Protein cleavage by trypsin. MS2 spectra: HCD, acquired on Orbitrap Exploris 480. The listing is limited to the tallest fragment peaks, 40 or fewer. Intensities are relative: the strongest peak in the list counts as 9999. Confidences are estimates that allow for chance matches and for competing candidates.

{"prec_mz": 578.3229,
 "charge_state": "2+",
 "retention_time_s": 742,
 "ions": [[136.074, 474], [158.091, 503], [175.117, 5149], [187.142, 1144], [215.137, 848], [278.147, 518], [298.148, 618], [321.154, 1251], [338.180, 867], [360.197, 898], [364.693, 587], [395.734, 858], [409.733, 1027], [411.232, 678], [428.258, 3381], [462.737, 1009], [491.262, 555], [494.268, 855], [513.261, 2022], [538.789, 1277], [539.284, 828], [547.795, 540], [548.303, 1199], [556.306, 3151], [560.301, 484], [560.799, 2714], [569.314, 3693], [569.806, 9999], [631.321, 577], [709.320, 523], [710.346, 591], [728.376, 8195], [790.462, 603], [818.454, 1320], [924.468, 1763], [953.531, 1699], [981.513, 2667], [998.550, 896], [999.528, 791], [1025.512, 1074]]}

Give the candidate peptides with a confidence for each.
LTGRPHGVYR
Probability correct: 0.99

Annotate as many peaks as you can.
m/z 136.074: imm(Y)
m/z 158.091: y1-NH3
m/z 175.117: y1
m/z 187.142: a2
m/z 215.137: b2
m/z 321.154: y2-NH3
m/z 338.180: y2
m/z 360.197: b7 2+
m/z 364.693: y6 2+
m/z 409.733: b8 2+
m/z 411.232: b4-NH3
m/z 428.258: b4
m/z 462.737: y8-NH3 2+
m/z 491.262: b9 2+
m/z 494.268: y4
m/z 513.261: y9-NH3 2+
m/z 569.314: prec-H2O 2+
m/z 569.806: prec-NH3 2+
m/z 631.321: y5
m/z 728.376: y6
m/z 790.462: a8
m/z 818.454: b8
m/z 924.468: y8-NH3
m/z 981.513: b9
m/z 1025.512: y9-NH3

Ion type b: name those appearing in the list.
b2, b4, b7, b8 and b9.